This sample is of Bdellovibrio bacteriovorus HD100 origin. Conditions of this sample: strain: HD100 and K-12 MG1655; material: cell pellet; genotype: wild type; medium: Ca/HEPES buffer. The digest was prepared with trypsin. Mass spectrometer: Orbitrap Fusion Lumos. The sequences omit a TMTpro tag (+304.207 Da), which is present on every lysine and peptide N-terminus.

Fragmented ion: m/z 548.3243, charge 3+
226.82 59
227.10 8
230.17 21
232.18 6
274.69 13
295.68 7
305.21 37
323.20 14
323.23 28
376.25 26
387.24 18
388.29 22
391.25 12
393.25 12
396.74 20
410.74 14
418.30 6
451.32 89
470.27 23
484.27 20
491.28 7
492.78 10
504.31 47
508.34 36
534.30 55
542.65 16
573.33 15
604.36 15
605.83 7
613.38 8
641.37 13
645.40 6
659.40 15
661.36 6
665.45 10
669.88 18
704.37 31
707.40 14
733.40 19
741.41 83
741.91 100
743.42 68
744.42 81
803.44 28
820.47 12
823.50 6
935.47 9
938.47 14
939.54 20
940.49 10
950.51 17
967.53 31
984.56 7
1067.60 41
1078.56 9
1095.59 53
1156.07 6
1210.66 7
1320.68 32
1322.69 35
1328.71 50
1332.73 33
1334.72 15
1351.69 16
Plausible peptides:
1. REMVFQPK, 0.99
Error: -0.7 ppm
Intensity explained: 30%
Backbone bonds with an ion: 5 of 7
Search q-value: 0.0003
Protein match: Translation initiation factor IF-2 (infB, Q6MMS6)
Organism: Bdellovibrio bacteriovorus
Precursor neutral mass: 1641.951 Da
Order not fixed by the main ion series: R1-E2, M3-V4
Annotated peaks: 274.69 = y2^2+; 295.68 = b2^2+; 305.21 = cleaved tag; 410.74 = b4^2+; 451.32 = y1; 484.27 = b5^2+; 542.65 = precursor-NH3^3+; 573.33 = b2-NH3; 659.40 = y3-NH3; 704.37 = b3-NH3; 803.44 = b4-NH3; 820.47 = b4; 823.50 = y4; 939.54 = a5; 950.51 = b5-NH3; 967.53 = b5; 1067.60 = a6; 1078.56 = b6-NH3; 1095.59 = b6